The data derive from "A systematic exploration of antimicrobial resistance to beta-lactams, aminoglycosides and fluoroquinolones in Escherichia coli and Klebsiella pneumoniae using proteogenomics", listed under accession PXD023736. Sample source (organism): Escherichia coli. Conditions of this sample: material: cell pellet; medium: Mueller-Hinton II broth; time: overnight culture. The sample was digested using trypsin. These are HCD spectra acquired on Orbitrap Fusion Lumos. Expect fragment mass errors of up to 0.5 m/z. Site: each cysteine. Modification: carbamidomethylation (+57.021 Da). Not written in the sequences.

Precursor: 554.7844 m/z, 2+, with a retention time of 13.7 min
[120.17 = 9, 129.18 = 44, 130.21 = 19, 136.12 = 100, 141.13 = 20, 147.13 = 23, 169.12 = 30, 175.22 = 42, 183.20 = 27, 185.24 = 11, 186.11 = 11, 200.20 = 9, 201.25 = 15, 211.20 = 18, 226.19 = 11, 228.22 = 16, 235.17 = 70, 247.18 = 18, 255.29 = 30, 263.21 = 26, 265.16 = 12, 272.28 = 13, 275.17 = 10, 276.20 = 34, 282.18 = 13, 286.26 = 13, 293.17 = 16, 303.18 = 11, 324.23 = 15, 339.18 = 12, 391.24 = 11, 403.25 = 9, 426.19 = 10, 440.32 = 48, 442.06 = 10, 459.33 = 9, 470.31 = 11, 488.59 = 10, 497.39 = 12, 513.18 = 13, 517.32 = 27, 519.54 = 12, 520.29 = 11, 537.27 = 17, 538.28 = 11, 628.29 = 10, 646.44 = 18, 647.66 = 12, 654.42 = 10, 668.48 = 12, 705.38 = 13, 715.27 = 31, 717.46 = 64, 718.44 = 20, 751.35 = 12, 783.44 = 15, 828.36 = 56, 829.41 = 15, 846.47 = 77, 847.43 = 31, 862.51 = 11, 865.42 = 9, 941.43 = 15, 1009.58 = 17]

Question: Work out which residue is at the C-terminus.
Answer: That is arginine (R).

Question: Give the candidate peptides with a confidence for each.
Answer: VYEAETLQR (prob. 99%)

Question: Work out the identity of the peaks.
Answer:
mz,ion
136.12,Y immonium
175.22,y1
235.17,a2
263.21,b2
286.26,y2-NH3
303.18,y2
517.32,y4
646.44,y5
717.46,y6
718.44,y6 13C
846.47,y7
847.43,y7 13C
1009.58,y8